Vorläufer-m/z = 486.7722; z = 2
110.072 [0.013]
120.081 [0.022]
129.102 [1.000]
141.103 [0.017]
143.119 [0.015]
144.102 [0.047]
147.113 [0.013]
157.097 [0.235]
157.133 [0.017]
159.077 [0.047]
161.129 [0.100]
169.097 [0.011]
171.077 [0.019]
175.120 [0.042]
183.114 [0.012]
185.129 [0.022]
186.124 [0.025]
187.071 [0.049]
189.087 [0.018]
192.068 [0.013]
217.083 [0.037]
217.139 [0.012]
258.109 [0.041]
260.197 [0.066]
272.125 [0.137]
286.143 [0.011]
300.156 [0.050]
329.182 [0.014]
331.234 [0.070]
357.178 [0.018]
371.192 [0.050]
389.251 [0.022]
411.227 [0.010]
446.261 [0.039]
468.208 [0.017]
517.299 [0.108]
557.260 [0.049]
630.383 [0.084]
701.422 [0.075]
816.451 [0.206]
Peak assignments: none
Rank 1: no peptide assigned

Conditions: This one is from Bacillus subtilis subsp. subtilis str. 168. Sample conditions: strain: 168. Digestion enzyme: trypsin. Note that the instrument was Q Exactive.